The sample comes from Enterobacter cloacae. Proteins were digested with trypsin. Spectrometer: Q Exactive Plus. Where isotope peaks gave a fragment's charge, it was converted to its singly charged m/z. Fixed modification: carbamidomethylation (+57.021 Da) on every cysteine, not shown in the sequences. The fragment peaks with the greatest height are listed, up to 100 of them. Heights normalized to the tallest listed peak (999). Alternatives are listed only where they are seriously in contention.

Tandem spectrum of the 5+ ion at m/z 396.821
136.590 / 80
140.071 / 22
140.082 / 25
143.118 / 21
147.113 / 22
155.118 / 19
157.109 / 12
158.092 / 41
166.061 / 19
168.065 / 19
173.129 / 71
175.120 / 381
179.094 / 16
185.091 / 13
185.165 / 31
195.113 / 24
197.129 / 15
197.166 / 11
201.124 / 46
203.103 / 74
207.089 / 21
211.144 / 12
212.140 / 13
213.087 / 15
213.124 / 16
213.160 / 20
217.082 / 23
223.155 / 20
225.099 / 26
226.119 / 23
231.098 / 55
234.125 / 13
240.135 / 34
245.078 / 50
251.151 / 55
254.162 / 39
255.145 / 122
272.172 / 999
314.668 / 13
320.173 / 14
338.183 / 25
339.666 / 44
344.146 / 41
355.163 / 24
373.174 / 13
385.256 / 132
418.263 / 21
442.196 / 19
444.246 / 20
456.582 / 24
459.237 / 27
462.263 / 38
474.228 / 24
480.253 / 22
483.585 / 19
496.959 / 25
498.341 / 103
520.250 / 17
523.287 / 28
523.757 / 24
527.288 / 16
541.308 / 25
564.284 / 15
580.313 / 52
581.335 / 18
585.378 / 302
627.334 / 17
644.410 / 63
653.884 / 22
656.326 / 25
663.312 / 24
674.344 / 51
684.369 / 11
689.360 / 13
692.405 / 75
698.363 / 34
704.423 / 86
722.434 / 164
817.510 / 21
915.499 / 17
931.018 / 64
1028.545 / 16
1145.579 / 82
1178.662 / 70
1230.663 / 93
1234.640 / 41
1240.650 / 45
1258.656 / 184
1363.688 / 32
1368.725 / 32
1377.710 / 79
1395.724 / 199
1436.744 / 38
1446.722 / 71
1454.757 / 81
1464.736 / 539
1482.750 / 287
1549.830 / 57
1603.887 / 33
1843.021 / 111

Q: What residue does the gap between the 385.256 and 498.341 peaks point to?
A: The match is leucine or isoleucine (L/I): gap 113.085, residue mass 113.084.

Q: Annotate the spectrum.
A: 272.172 is y2; 1464.736 is b13-H2O; 175.120 is y1; 585.378 is y5; 1482.750 is b13; 1395.724 is b12; 1258.656 is b11; 722.434 is y6; 385.256 is y3; 255.145 is y2-NH3; 498.341 is y4; 1230.663 is a11; 704.423 is y6-H2O; 1145.579 is b10; 1454.757 is a13; 136.590 is y2++; 1377.710 is b12-H2O; 203.103 is a2; 173.129 is int SL-CO; 1178.662 is y10; 931.018 is y16-H2O++; 251.151 is int LH; 231.098 is b2; 674.344 is b6; 245.078 is int DE; 201.124 is int SL; 1240.650 is b11-H2O; 344.146 is int DEV; 158.092 is y1-NH3; 254.162 is y2-H2O; 698.363 is b12++; 1603.887 is y14-H2O; 185.165 is int VL-CO; 459.237 is b8++; 225.099 is int HS; 338.183 is int LHS; 541.308 is y14+++; 656.326 is b6-H2O; 355.163 is int EKD-H2O; 474.228 is b4; 523.757 is b9++; 217.082 is int DE-CO; 653.884 is y11++; 418.263 is y7++; 207.089 is int HS-H2O; 817.510 is y7-H2O; 444.246 is int KDSL; 213.160 is int VL; 223.155 is int LH-CO; 213.087 is b2-H2O; 564.284 is b10-H2O++; 320.173 is int LHS-H2O; 373.174 is int EKD; 689.360 is b12-H2O++; 157.109 is y1-H2O; 211.144 is int LP

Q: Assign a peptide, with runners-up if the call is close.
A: TEKDSLKDEVLHSLLPR (prob. 0.99)

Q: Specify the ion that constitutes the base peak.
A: The peak at m/z 272.172 belongs to y2, i.e. the last 2 residues (PR), charge 1+.

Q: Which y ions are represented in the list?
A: y1, y2, y3, y4, y5, y6, y7, y10, y11 and y14.

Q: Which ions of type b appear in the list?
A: b2, b4, b6, b8, b9, b10, b11, b12 and b13.